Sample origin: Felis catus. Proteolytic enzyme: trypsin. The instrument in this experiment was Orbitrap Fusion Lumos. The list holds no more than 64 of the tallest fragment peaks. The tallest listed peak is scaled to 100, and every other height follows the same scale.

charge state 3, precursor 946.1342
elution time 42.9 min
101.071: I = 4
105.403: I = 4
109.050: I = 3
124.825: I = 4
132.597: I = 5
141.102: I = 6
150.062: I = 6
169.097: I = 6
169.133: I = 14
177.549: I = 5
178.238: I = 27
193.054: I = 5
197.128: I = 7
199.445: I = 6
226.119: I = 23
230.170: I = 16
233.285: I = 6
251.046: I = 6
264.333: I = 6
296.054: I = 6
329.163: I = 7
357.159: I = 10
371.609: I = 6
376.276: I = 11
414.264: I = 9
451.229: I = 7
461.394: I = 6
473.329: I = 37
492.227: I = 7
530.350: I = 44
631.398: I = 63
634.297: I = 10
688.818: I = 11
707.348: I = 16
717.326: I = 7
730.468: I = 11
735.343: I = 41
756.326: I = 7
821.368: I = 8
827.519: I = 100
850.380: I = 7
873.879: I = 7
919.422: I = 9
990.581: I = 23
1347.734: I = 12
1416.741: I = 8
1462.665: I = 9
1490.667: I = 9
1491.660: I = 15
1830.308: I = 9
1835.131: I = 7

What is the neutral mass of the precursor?
The neutral mass is 2835.381 Da, from (m/z − 1.00728) × 3.

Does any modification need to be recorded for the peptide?
Yes, it has a TMT 6/10/11-plex tag on K25.

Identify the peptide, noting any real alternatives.
REQGYTPSGTGNQNPAGMYPVTGPK[+229.1629]
Confidence in the match: high, 99%

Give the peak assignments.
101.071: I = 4 imm(Q)
105.403: I = 4 unknown
109.050: I = 3 unknown
124.825: I = 4 unknown
132.597: I = 5 unknown
141.102: I = 6 internal PA-CO
150.062: I = 6 unknown
169.097: I = 6 internal PA
169.133: I = 14 internal PV-CO
177.549: I = 5 unknown
178.238: I = 27 unknown
193.054: I = 5 unknown
197.128: I = 7 internal PV
199.445: I = 6 unknown
226.119: I = 23 internal PAG
230.170: I = 16 whole tag
233.285: I = 6 unknown
251.046: I = 6 unknown
264.333: I = 6 unknown
296.054: I = 6 unknown
329.163: I = 7 unknown
357.159: I = 10 internal PAGM
371.609: I = 6 unknown
376.276: I = 11 y1
414.264: I = 9 y6(2+)
451.229: I = 7 unknown
461.394: I = 6 unknown
473.329: I = 37 y2
492.227: I = 7 unknown
530.350: I = 44 y3
631.398: I = 63 y4
634.297: I = 10 b5
688.818: I = 11 b13(2+)
707.348: I = 16 a6
717.326: I = 7 b6-H2O
730.468: I = 11 y5
735.343: I = 41 b6
756.326: I = 7 unknown
821.368: I = 8 b16-NH3(2+)
827.519: I = 100 y6
850.380: I = 7 unknown
873.879: I = 7 unknown
919.422: I = 9 b8
990.581: I = 23 y7
1347.734: I = 12 unknown
1416.741: I = 8 unknown
1462.665: I = 9 a14
1490.667: I = 9 b14
1491.660: I = 15 b14+i
1830.308: I = 9 unknown
1835.131: I = 7 unknown

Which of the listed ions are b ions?
b5, b6, b8, b13 and b14.